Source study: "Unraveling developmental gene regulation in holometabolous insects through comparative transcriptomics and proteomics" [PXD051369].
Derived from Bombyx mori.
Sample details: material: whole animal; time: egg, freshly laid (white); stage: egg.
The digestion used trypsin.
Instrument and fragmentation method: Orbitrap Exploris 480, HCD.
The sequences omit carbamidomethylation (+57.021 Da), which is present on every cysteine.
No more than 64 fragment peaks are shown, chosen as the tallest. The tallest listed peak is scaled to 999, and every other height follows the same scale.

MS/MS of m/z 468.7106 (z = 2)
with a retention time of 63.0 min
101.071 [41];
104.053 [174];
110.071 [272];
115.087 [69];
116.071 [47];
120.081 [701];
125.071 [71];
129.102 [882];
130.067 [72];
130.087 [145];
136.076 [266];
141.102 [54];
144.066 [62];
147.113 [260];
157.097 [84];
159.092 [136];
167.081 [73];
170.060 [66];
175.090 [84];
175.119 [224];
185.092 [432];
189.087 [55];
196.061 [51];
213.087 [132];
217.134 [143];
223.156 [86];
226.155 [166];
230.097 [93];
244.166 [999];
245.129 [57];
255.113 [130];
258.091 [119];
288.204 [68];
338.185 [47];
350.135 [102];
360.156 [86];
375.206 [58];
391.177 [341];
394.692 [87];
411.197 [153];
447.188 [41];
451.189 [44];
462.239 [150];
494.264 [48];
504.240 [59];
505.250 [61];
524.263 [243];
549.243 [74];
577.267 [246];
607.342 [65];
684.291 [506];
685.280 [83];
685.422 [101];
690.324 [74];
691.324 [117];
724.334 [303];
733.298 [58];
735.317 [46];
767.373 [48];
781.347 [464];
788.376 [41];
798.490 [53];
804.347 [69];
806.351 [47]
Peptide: DPFDSMPK (0.99)
Mods: none; Molecular formula: C41H61N9O14S; Precursor error: +0.8 ppm; Bonds covered: 7 of 7; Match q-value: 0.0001; Order taken from the database: none
Assigned peaks:
104.053 → Imm-M
120.081 → Imm-F
129.102 → y1-H2O+
130.087 → y1-NH3+
147.113 → y1+
185.092 → a2+
213.087 → b2+
226.155 → y2-H2O+
244.166 → y2+
350.135 → int FDS
360.156 → b3+
375.206 → y3+
411.197 → y7++
447.188 → int PFDS
462.239 → y4+
577.267 → y5+
724.334 → y6+